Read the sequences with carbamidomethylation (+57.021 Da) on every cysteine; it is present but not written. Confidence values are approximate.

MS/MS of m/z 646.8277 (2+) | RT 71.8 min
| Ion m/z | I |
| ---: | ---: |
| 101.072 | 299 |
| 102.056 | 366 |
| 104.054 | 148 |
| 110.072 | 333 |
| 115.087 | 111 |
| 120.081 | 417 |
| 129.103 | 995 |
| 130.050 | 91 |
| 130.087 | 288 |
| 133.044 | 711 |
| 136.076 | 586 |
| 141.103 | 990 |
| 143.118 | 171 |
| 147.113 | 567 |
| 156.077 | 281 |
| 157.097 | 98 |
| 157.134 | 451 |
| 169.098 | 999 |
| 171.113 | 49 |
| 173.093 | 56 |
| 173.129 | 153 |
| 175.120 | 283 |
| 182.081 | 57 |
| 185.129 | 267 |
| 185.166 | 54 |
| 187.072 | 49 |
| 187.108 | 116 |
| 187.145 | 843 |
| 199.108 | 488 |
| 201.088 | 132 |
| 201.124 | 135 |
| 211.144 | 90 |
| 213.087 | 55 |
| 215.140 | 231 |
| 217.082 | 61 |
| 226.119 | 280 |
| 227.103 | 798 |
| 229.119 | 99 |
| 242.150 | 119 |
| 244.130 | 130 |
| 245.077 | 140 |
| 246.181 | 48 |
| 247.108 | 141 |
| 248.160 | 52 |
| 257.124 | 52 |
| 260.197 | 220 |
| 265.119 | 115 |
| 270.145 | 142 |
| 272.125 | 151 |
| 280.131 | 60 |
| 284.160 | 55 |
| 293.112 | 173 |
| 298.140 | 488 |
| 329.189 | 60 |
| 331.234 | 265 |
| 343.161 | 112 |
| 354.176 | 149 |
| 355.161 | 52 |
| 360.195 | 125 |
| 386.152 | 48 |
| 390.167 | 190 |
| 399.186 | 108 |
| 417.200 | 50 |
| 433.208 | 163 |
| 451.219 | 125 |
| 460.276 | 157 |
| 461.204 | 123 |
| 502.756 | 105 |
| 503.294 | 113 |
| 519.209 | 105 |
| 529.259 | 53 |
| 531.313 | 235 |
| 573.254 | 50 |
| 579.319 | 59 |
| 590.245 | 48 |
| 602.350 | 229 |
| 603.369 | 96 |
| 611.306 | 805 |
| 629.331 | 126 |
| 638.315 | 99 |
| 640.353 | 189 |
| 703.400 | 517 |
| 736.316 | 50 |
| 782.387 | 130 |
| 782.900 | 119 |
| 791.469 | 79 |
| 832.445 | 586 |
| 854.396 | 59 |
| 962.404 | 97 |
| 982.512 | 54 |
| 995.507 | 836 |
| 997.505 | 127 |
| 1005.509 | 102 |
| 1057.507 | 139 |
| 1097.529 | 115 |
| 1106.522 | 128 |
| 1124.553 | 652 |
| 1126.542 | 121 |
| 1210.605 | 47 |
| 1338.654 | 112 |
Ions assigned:
| m/z | ion |
|---|---|
| 147.113 | y_1 +K |
| 260.197 | y_2 +L |
| 331.234 | y_3 +A |
| 460.276 | y_4 +E |
| 531.313 | y_5 +A |
| 602.350 | y_6 +A |
| 703.400 | y_7 +T |
| 832.445 | y_8 +E |
| 995.507 | y_9 +Y |
| 1124.553 | y_10 +E |
| 611.306 | y_11 2+ +P |
| 169.098 | b_2 +AP |
| 298.140 | b_3 +E |
| 461.204 | b_4 +Y |
| 590.245 | b_5 +E |
| 962.404 | b_9 |
| 129.103 | y_1-H2O |
| 130.087 | y_1-NH3 |
| 280.131 | b_3-H2O |
| 141.103 | a_2 |
| 270.145 | a_3 |
| 433.208 | a_4 |
| 638.315 | precursor-NH3 2+ |
| 157.134 | internal AL-CO |
| 173.093 | internal TA |
| 185.129 | internal AL |
| 199.108 | internal PE-CO |
| 201.088 | internal AE |
| 226.119 | internal TAA-H2O |
| 227.103 | internal PE |
| 244.130 | internal TAA |
| 265.119 | internal EY-CO |
| 272.125 | internal AAE |
| 293.112 | internal EY |
| 343.161 | internal AAEA |
| 390.167 | internal PEY |
| 519.209 | internal PEYE |
| 102.056 | imm. E |
| 136.076 | imm. Y |
Likeliest peptide: APEYETAAEALK [almost certain, 99%]
Calculated mass: 1291.6296 Da
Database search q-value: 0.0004
Organism: Nematostella vectensis
Measured neutral mass: 1291.641 Da
Residues whose order the peaks leave open: none

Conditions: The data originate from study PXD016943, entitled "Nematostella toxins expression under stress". The sample under study is from Nematostella vectensis. Recorded for this sample: material: whole polyps (3 females pooled); strain: North Carolina population; treatment: control (20 °C, normal conditions). enzyme=trypsin. MS/MS on Q Exactive, fragmentation by HCD.